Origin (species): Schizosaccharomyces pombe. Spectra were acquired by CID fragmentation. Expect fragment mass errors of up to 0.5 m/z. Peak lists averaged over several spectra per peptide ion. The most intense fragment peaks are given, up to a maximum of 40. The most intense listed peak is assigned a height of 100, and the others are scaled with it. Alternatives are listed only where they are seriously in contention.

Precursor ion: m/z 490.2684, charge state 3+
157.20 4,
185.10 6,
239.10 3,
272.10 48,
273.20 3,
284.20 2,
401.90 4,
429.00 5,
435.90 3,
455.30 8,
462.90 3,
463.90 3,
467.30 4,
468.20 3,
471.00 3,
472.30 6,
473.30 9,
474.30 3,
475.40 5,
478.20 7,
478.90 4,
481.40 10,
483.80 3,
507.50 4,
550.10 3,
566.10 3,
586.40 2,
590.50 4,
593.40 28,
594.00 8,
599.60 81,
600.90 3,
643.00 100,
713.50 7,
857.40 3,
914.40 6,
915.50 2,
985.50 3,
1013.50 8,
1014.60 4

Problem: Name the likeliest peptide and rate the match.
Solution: ALVSNPQFKPDPR
Match confidence: firm
Competing matches: none found

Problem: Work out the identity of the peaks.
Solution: y2 (272.10), y10 2+ (593.40), y11 2+ (643.00), b2 (185.10), b3 (284.20), b8 (857.40), b9 (985.50), b11 2+ (599.60)